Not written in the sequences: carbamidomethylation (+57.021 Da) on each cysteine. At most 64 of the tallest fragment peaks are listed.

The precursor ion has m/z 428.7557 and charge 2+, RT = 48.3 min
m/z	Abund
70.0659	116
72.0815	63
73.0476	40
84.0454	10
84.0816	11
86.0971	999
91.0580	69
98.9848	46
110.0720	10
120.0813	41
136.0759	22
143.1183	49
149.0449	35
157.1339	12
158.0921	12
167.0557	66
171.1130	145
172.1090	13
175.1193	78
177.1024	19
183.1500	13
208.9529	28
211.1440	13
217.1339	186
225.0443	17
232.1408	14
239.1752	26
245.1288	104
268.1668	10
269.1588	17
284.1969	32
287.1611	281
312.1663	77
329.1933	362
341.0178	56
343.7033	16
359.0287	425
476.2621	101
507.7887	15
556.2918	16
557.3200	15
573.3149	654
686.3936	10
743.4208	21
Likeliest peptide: LGLPFPGR (secure)
Explained intensity: 77%; Backbone bonds with an ion: 7 of 7; Source protein: 1,4-alpha-glucan branching enzyme GlgB (glgB, Q0RDE2); Stretches of unproven order: none
Annotation: 70.0659 is imm P | 86.0971 is imm L/I | 120.0813 is imm F | 143.1183 is a2 | 158.0921 is y1-NH3 | 171.1130 is b2 | 175.1193 is y1 | 183.1500 is LP-CO internal | 211.1440 is LP internal | 217.1339 is PF-CO internal | 232.1408 is y2 | 245.1288 is PF internal | 268.1668 is GLP internal | 284.1969 is b3 | 287.1611 is y5++ | 312.1663 is y3-NH3 | 329.1933 is y3 | 343.7033 is y6++ | 476.2621 is y4 | 556.2918 is y5-NH3 | 573.3149 is y5 | 686.3936 is y6 | 743.4208 is y7

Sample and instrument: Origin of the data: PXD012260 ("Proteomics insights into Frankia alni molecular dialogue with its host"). The sample under study is from Frankia alni ACN14a. Proteomic profiling of the nitrogen-fixing actinobacterium Frankia alni ACN14a to define proteins involved in its molecular dialogue with its actinorhizal plant host. Conditions of this sample: strain: ACN14a. Digested with trypsin. Mass spectrometer used: Q Exactive.